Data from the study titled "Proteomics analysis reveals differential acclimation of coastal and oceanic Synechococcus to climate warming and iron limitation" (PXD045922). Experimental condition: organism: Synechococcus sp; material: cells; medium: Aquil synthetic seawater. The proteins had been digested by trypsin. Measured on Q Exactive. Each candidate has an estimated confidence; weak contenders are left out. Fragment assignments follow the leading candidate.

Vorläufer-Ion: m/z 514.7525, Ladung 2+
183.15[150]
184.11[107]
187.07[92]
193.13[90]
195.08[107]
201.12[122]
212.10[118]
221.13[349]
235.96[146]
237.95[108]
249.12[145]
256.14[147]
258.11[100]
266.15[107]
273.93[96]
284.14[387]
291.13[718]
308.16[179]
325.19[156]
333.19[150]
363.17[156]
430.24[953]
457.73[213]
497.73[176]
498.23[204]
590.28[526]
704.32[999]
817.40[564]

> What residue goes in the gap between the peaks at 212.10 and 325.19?
Observed 113.09, residue mass 113.08, matched to leucine or isoleucine (L/I).

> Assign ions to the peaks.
{"y_2 +WK": 333.19, "y_3 +P": 430.24, "y_4 +C[Carbamidomethyl]": 590.28, "y_5 +N": 704.32, "y_6 +L": 817.40, "y_7^2+ +P": 457.73, "b_2 +NP": 212.10, "b_3 +L": 325.19, "b_2-17": 195.08, "b_3-17": 308.16, "a_2": 184.11, "internal PW-28": 256.14, "internal PW": 284.14}

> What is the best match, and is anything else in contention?
NPLNC[Carbamidomethyl]PWK (secure)

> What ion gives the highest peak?
The signal at m/z 704.32 corresponds to y_5, namely the last 5 residues (NCPWK), charge 1+.

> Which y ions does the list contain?
y2, y3, y4, y5, y6 and y7.